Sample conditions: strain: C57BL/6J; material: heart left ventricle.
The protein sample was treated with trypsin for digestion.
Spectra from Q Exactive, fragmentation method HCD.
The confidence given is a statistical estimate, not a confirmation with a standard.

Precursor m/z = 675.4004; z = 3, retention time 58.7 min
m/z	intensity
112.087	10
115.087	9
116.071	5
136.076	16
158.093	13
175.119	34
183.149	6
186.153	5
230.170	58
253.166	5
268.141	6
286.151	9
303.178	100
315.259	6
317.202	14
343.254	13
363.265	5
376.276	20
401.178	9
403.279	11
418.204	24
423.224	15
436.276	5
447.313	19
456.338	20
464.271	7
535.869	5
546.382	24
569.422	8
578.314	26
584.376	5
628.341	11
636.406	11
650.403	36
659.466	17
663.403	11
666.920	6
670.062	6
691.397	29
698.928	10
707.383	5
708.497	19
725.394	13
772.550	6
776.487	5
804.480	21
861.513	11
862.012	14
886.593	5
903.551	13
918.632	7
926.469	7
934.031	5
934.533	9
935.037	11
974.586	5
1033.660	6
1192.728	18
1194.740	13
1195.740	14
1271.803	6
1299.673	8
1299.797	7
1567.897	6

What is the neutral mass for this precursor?
2023.179 Da, which is the difference m/z − 1.00728 multiplied by 3.

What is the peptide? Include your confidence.
- [TMT6plex]-ILIRPLYSNPPLN[Deamidated]GAR	secure

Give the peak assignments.
175.119 (y1) | 303.178 (y3) | 418.204 (y4) | 628.341 (y6) | 725.394 (y7) | 926.469 (y9) | 1299.673 (y12) | 343.254 (b1) | 456.338 (b2) | 569.422 (b3) | 363.265 (b4²⁺) | 1299.797 (b9) | 650.403 (b9²⁺) | 698.928 (b10²⁺) | 861.513 (b13²⁺) | 158.093 (y1-NH3) | 286.151 (y3-NH3) | 401.178 (y4-NH3) | 708.497 (b4-NH3) | 403.279 (b5-NH3²⁺) | 918.632 (b6-NH3) | 584.376 (b8-H2O²⁺) | 315.259 (a1) | 1271.803 (a9) | 423.224 (int PPLN[Deamidated]) | 112.087 (imm. R-NH3) | 136.076 (imm. Y) | 230.170 (whole tag) | 862.012 (b13²⁺ iso1)

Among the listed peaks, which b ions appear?
b1, b2, b3, b4, b9, b10 and b13.

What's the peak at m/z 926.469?
The signal at m/z 926.469 corresponds to y9, namely the last 9 residues (SNPPLNGAR), charge 1+.

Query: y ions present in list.
y1, y3, y4, y6, y7, y9 and y12.

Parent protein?
Aspartate aminotransferase, mitochondrial (Got2, P05202), residues 310 to 325.